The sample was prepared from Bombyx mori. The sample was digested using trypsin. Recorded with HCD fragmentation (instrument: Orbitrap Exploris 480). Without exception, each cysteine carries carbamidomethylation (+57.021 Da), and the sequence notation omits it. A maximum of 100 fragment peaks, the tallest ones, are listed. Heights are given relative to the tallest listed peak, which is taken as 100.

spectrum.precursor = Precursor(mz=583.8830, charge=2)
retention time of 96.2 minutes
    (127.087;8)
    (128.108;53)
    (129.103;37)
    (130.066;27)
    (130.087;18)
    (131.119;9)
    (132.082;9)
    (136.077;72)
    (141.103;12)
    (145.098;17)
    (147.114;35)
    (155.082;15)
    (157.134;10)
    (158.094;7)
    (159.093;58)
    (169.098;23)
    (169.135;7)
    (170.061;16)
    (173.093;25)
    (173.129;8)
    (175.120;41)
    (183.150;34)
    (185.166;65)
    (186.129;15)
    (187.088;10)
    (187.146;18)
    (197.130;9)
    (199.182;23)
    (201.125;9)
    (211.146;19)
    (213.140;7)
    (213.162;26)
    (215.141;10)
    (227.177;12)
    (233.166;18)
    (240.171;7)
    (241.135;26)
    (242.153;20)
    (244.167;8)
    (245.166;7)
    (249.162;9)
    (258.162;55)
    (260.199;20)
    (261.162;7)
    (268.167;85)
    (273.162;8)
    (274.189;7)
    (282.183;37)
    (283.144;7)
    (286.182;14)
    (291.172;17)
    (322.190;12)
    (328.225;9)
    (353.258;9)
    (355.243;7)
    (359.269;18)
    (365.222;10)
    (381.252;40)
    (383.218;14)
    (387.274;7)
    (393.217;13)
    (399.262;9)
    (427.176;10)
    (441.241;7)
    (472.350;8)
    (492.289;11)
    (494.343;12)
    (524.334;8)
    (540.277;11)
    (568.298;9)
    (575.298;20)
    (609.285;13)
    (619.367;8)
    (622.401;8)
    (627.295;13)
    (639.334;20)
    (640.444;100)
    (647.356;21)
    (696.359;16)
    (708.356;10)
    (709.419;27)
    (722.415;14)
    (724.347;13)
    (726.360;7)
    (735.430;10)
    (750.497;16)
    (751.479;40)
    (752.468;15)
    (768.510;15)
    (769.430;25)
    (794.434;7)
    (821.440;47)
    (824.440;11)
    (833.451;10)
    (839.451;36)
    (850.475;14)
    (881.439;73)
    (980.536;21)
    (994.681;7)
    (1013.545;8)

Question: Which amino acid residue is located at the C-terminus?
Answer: Lysine, symbol K.

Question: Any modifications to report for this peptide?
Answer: Negative.

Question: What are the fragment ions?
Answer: 129.103 (y1-H2O); 130.087 (y1-NH3); 145.098 (a2); 147.114 (y1); 155.082 (b2-H2O); 173.093 (b2); 260.199 (y2); 268.167 (b3-H2O); 282.183 (internal PAI); 286.182 (b3); 328.225 (internal TIL); 359.269 (y3); 381.252 (b4-H2O); 399.262 (b4); 472.350 (y4); 640.444 (y6); 751.479 (y7-NH3); 768.510 (y7); 994.681 (y9)

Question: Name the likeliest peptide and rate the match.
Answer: ATILQPAIVLK
Confidence in the match: 0.99

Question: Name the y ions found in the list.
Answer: y1, y2, y3, y4, y6, y7 and y9.

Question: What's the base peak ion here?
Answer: m/z 640.444 is identified as y6, representing the last 6 residues (PAIVLK), charge 1+.

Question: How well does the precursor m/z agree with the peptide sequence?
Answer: The calculated value is m/z 583.8790, and the resulting error is +6.9 ppm.